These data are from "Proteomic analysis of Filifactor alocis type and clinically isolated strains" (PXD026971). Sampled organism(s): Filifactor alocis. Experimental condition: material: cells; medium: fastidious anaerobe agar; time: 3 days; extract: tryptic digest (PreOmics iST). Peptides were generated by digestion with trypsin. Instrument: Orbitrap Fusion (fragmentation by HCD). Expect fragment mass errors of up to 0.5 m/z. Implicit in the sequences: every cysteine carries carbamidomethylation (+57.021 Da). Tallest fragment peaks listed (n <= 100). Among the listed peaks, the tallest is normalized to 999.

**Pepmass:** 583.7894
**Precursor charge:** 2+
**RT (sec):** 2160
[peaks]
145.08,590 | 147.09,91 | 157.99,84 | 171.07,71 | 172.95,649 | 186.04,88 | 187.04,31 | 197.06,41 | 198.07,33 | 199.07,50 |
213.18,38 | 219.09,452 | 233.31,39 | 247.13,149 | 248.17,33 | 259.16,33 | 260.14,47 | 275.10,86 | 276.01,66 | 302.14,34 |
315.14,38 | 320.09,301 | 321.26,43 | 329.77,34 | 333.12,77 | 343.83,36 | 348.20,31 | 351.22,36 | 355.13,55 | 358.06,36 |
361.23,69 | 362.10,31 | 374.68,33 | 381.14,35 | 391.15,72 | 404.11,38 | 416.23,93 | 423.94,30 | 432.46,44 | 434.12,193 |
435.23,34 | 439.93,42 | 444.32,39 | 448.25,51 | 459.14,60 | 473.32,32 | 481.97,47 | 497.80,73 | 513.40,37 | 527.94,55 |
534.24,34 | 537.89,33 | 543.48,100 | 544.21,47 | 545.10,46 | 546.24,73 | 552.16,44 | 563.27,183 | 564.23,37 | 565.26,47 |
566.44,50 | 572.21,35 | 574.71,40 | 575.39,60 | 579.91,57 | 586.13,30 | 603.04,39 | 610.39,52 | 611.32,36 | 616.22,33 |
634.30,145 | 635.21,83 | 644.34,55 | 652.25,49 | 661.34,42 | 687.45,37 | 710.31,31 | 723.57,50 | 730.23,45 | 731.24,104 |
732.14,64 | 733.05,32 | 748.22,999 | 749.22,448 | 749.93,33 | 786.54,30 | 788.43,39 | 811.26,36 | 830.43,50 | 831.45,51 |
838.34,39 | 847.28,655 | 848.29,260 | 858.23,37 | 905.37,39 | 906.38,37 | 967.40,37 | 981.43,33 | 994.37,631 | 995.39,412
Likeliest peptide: TAFVNAETGEK (secure, 99%)
Modifications: none
Chemical formula: C50H79N13O19
Monoisotopic mass: 1165.5615 Da
Cleavages seen: 8 of 10
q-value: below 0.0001
Protein match: Lipoprotein (HMPREF0389_01610, D6GU20)
Residues: 101-111
Taxon: Filifactor alocis
Order not fixed by the main ion series: T1-A2, G9-E10
Peak labels: a2 = 145.08 | y1 = 147.09 | b2 = 172.95 | b3-H2O = 302.14 | b3 = 320.09 | y3 = 333.12 | a4 = 391.15 | y4 = 434.12 | y4+i = 435.23 | y5 = 563.27 | y5+i = 564.23 | y6-H2O = 616.22 | y6 = 634.30 | y7-H2O = 730.23 | y7-NH3 = 731.24 | y7-NH3+i = 732.14 | y7 = 748.22 | y7+i = 749.22 | y8 = 847.28 | y8+i = 848.29 | y9 = 994.37 | y9+i = 995.39